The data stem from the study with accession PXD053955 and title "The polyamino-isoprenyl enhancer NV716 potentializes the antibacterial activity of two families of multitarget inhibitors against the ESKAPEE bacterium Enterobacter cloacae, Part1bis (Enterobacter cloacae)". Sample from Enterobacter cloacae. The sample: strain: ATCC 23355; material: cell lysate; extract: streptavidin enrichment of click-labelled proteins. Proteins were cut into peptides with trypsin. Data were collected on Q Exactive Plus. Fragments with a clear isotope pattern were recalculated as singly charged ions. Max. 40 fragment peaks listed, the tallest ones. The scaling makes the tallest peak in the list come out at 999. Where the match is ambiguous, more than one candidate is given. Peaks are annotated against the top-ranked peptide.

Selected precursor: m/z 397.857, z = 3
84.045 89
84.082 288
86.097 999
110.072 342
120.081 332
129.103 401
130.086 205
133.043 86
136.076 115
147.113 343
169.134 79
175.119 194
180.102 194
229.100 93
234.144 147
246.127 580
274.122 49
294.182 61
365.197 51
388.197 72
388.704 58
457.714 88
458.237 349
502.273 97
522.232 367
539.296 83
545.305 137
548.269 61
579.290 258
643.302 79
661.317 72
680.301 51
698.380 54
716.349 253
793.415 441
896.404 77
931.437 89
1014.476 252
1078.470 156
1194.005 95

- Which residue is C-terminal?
  K, that is, lysine.

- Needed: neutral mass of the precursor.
  1190.549 Da, where the mass equals 3 times (m/z − 1.00728).

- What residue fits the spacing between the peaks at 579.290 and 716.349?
  The two peaks differ by 137.059; this matches histidine (H), residue mass 137.059.

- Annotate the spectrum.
  147.11 (y_1) | 294.18 (y_2) | 579.29 (y_6) | 716.35 (y_7) | 931.44 (y_9) | 1078.47 (y_10) | 129.10 (y_1-H2O) | 130.09 (y_1-NH3) | 457.71 (y_9-NH3++) | 1014.48 (y_10-CH4SO) | 84.08 (imm K-NH3) | 86.10 (imm L/I) | 110.07 (imm H) | 120.08 (imm F)

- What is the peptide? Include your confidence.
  {"LM[+15.9949]TNHGGGNFK": "99%"}